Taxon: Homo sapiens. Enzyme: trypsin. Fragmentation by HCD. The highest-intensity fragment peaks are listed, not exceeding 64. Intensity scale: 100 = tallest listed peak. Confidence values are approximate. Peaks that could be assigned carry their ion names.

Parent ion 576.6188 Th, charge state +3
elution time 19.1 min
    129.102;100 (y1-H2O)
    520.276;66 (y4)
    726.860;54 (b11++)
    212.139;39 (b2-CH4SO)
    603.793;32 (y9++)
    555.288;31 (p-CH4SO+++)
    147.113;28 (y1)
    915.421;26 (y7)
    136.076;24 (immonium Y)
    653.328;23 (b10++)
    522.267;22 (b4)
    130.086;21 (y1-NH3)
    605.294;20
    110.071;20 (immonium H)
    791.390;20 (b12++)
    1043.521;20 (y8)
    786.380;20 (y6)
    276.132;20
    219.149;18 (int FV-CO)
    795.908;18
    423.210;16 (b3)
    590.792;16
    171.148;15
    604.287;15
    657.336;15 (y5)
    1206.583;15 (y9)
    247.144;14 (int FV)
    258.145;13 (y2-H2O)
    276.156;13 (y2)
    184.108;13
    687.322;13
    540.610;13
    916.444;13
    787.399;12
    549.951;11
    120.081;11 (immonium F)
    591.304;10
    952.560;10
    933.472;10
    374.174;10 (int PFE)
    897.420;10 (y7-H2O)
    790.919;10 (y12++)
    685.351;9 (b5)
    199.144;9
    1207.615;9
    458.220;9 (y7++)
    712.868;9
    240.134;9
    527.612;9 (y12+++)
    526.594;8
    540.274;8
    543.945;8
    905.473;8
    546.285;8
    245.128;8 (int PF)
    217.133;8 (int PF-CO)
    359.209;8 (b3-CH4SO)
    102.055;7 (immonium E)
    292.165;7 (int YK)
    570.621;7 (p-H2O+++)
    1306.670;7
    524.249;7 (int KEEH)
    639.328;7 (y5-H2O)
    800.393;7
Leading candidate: M(ox)KFVYKEEHPFEK
Confidence: 99%
Modifications: oxidation on M1; Mass error: -2.5 ppm; Explained intensity: 72%; Protein: Gamma-aminobutyric acid receptor-associated protein (GABARAP, O95166); Protein positions: 1-13; Species: Homo sapiens